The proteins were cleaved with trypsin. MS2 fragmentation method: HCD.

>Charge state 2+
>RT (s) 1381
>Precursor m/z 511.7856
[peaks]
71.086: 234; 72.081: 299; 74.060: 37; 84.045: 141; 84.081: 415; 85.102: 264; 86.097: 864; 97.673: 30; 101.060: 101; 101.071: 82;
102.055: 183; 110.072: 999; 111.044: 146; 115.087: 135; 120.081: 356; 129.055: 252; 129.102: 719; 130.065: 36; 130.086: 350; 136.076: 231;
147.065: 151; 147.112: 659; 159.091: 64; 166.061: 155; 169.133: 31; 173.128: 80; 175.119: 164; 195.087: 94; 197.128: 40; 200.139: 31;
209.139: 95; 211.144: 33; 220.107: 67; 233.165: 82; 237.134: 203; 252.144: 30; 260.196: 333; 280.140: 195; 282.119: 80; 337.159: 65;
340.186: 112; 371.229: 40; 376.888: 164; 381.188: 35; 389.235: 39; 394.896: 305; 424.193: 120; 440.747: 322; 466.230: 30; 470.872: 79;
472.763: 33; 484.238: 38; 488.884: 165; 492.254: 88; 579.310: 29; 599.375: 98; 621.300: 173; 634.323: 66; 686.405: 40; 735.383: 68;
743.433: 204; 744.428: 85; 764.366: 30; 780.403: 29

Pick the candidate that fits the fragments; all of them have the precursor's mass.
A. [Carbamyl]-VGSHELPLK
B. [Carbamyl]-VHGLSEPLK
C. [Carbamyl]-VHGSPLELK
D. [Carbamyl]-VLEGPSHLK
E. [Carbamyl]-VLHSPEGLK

C.

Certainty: high, 99%
What each peak is:
- 147.112: y1+
- 260.196: y2+
- 389.235: y3+
- 599.375: y5+
- 686.405: y6+
- 743.433: y7+
- 440.747: y8++
- 280.140: b2+
- 337.159: b3+
- 424.193: b4+
- 634.323: b6+
- 129.102: y1-H2O+
- 130.086: y1-NH3+
- 371.229: y3-H2O+
- 115.087: a1+
- 252.144: a2+
- 195.087: internal HG
- 211.144: internal PL
- 282.119: internal HGS
- 340.186: internal PLE
- 72.081: imm V
- 84.045: imm E-H2O
- 84.081: imm K-NH3
- 86.097: imm L/I
- 102.055: imm E
- 110.072: imm H